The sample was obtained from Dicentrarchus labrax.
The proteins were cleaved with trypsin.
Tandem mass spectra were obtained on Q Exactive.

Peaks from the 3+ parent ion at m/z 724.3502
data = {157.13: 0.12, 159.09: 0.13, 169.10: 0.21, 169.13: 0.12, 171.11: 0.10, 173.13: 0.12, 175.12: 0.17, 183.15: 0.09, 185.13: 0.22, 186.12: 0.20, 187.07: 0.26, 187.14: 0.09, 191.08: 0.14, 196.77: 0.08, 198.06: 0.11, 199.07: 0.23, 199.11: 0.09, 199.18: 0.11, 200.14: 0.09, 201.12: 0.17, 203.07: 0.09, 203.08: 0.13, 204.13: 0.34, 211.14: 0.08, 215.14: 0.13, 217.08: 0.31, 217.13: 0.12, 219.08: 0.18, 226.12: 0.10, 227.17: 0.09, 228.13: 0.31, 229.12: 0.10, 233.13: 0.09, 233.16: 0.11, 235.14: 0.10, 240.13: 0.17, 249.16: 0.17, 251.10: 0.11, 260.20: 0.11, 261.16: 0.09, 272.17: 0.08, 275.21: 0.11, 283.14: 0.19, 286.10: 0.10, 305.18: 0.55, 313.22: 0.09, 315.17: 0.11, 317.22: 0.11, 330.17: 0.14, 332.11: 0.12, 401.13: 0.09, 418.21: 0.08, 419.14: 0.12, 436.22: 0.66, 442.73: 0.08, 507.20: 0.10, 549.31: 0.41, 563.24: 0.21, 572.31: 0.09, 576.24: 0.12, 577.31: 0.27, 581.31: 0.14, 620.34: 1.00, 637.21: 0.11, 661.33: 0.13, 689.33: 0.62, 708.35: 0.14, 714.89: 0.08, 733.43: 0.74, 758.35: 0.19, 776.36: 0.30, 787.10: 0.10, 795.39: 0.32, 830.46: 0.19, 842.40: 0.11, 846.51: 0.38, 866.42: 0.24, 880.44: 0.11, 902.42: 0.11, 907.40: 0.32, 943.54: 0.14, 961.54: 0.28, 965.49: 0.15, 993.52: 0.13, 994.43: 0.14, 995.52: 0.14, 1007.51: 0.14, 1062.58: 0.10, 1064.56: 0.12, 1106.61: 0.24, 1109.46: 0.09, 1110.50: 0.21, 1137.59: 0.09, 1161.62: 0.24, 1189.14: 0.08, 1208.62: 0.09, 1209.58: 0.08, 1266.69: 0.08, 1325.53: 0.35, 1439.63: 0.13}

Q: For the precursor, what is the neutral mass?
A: The m/z less the proton mass (1.00728), all multiplied by 3, is 2170.029 Da.

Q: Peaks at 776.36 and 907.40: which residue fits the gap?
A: Peak-to-peak difference 131.04; matches methionine (M), residue mass 131.04.

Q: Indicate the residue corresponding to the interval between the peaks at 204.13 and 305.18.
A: A residue mass of 101.05, that of threonine (T), matches the observed gap of 101.05.

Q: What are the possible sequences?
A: KADC(cam)TISMSDTDLLALMTGK (confidence 0.99)

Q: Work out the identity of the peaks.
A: [(620.34, "y(6)"), (733.43, "y(7)"), (436.22, "y(4)"), (689.33, "b(6)"), (305.18, "y(3)"), (549.31, "y(5)"), (846.51, "y(8)"), (1325.53, "b(12)"), (204.13, "y(2)"), (907.40, "b(8)"), (776.36, "b(7)"), (961.54, "y(9)"), (186.12, "y(2)-H2O"), (758.35, "b(7)-H2O"), (994.43, "b(9)"), (330.17, "internal TDL"), (661.33, "a(6)"), (419.14, "internal SDTD"), (332.11, "internal DTD"), (576.24, "b(5)"), (315.17, "b(3)"), (1062.58, "y(10)"), (200.14, "b(2)"), (1109.46, "b(10)"), (418.21, "y(4)-H2O")]